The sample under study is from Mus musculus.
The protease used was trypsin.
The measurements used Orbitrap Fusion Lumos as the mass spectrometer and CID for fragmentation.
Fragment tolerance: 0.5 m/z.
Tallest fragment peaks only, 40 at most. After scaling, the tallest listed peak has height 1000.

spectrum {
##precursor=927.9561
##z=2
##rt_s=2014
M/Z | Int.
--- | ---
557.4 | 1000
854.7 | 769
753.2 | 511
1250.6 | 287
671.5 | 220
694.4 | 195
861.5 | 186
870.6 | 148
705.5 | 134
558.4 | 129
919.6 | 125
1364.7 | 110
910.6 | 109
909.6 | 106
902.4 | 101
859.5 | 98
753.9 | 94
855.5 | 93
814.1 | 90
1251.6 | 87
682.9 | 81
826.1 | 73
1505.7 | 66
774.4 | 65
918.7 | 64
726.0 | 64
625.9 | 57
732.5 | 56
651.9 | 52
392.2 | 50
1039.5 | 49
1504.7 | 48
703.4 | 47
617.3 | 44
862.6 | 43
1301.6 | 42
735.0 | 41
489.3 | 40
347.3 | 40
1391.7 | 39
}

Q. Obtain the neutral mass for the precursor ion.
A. 1853.898 Da. Working: subtract the proton mass 1.00728 from the m/z, then multiply by 2.

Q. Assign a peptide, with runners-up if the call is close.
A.
* DLYVNPNHQATLGQER | secure

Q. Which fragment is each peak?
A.
392.2 → b3
489.3 → y4
625.9 → y11++
682.9 → y12++
703.4 → y6
732.5 → y13++
774.4 → y7
814.1 → y14++
861.5 → y15-H2O++
870.6 → y15++
902.4 → y8
1039.5 → y9
1250.6 → y11
1251.6 → y11 isotope
1364.7 → y12

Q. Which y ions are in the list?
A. y4, y6, y7, y8, y9, y11, y12, y13, y14 and y15.

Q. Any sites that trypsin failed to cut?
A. There are none.